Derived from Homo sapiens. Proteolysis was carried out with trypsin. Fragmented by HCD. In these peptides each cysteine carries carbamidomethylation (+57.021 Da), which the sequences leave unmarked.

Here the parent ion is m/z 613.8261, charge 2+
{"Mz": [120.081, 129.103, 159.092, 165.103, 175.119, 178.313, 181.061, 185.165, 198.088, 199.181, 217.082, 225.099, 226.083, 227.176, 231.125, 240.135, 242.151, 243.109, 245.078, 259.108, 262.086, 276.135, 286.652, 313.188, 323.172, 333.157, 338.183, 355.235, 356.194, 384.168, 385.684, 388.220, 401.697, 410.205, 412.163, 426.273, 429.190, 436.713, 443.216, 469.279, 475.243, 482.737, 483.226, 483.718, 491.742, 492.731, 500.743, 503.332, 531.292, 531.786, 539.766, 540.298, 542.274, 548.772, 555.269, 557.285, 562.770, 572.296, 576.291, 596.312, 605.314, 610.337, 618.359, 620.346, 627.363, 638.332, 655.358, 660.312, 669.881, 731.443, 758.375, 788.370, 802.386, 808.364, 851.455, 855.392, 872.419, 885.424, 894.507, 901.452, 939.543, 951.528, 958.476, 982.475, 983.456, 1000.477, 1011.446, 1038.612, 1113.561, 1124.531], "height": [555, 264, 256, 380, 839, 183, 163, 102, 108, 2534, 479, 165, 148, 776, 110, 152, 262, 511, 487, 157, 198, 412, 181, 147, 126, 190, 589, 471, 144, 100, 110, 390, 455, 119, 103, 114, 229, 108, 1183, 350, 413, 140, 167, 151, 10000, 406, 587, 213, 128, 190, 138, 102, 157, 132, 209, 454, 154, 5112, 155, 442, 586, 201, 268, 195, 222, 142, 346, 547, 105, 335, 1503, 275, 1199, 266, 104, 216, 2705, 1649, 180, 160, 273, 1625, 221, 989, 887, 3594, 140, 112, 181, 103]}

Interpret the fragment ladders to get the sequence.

Given a precursor m/z of 613.8261 and a charge of 2+, the neutral mass equals 1225.638 Da.

Take water plus a proton (19.018) as the start and read the y series from the C-terminus:
y1 175.119: +156.101 = R
y2 338.183: +163.064 = Y
y3 475.243: +137.060 = H
y4 572.296: +97.053 = P
y5 758.375: +186.079 = W
y6 872.419: +114.044 = N
y7 1000.477: +128.058 = Q
y8 1113.561: +113.084 = L/I
Subtract the last y ion from the whole peptide (MH+): 113.08 = L/I

b ladder from the N-terminus, baseline proton = 1.007:
b2 227.176: +226.169 = a gap consistent with L/I + L/I
b3 355.235: +128.059 = Q
b4 469.279: +114.044 = N
b5 655.358: +186.079 = W

The peptide that matches is LIQNWPHYR, with a calculated mass of 1225.636 Da. The masses do not tell L from I, so that choice is not read from the ladders.

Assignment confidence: very high, 99%
Peak assignments: 175.119 (y1) | 338.183 (y2) | 475.243 (y3) | 572.296 (y4) | 286.652 (y4²⁺) | 758.375 (y5) | 872.419 (y6) | 436.713 (y6²⁺) | 1000.477 (y7) | 500.743 (y7²⁺) | 1113.561 (y8) | 557.285 (y8²⁺) | 227.176 (b2) | 355.235 (b3) | 469.279 (b4) | 655.358 (b5) | 555.269 (y4-NH3) | 855.392 (y6-NH3) | 983.456 (y7-NH3) | 548.772 (y8-NH3²⁺) | 638.332 (b5-NH3) | 199.181 (a2) | 627.363 (a5) | 605.314 (prec-NH3²⁺) | 242.151 (internal-IQ) | 243.109 (internal-QN) | 356.194 (internal-IQN) | 429.190 (internal-QNW) | 542.274 (internal-IQNW) | 159.092 (Imm-W)